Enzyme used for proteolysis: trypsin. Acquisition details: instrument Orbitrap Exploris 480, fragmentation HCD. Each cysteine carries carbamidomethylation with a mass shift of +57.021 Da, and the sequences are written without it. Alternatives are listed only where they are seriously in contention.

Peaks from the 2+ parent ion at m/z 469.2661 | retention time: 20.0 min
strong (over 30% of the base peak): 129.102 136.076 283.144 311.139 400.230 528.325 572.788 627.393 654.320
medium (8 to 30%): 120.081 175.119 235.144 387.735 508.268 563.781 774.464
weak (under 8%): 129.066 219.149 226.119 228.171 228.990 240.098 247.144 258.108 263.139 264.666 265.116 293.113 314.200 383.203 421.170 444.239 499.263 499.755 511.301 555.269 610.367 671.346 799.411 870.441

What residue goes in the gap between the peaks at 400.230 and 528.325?
The spacing of 128.095 matches lysine (K), whose residue mass is 128.095.

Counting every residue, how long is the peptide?
Residues: 7.

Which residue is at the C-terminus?
Arginine, i.e. R.

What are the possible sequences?
  YFVKPQR, 99%

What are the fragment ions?
immonium F 120.081; immonium Y 136.076; y1 175.119; int. FV-CO 219.149; int. PQ 226.119; int. VK 228.171; int. FV 247.144; y4^2 264.666; a2 283.144; b2 311.139; y5^2 314.200; y3-NH3 383.203; y6^2 387.735; y3 400.230; y4-NH3 511.301; y4 528.325; y5-NH3 610.367; y5 627.393; y6 774.464

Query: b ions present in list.
b2.